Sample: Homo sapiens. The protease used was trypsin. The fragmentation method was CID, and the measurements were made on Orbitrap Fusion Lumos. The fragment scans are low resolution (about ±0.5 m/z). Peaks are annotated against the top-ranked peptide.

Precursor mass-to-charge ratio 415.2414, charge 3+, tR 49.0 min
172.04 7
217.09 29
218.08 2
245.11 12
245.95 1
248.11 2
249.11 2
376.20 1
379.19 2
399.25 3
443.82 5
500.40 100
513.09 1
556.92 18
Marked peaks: 376.20: y(1)+, 379.19: y(4)++, 443.82: y(5)++, 500.40: y(6)++, 556.92: y(7)++, 245.11: b(2)+, 217.09: a(2)+
Best hit: MILEIMHK[+229.1629]
Estimated confidence: 0.99
Modifications: a TMT 6/10/11-plex tag on K8
Precursor error: -0.6 ppm
Matched intensity: 90%
Backbone bonds with an ion: 5 of 7
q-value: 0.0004
Protein: Insulin-like growth factor 2 mRNA-binding protein 1 (IGF2BP1, Q9NZI8)
Species: Homo sapiens
Measured neutral mass: 1242.702 Da